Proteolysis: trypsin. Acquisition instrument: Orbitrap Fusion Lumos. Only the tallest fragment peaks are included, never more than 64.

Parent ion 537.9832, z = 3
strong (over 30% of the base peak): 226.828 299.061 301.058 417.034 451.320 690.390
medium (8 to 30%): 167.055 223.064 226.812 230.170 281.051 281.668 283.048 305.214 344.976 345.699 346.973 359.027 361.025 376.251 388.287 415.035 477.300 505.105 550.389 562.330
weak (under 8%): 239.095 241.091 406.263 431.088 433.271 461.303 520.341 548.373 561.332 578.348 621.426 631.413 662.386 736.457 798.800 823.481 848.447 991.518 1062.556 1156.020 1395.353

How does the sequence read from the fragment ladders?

The precursor sits at m/z 537.9832 with charge 3+, so the neutral mass is 1610.928 Da.

y ladder, starting at 19.018 for water plus a proton, read from the C-terminus:
y1 451.320: +432.302 = K(+304.21)
y2 550.389: +99.069 = V
y3 621.426: +71.037 = A
y4 736.457: +115.031 = D
y5 823.481: +87.024 = S
Last y ion to whole peptide (MH+): 788.45 = an open gap

b series, N-terminal end first, starting from the mass of a proton (1.007):
b1 376.251: +375.244 = A with the terminal +304.21
b2 562.330: +186.079 = W
b3 690.390: +128.060 = Q
b? 991.518: +301.128 = an open gap
b? 1062.556: +71.038 = A
Beyond the last b ion, up to the whole peptide (MH+, less water): 531.37 = possibly K(+304.21) + V

The complement of y 823.481 lies 99.07 from b 690.390: V

Result: [TMTpro]-AWQVSDAVK[TMTpro], 1610.928 Da (calculated).

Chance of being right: 99%
Peak annotations: [(451.32, "y1"), (690.39, "b3"), (550.39, "y2"), (376.25, "b1"), (562.33, "b2"), (305.21, "cleaved tag"), (621.43, "y3"), (823.48, "y5"), (736.46, "y4"), (1062.56, "b7"), (991.52, "b6")]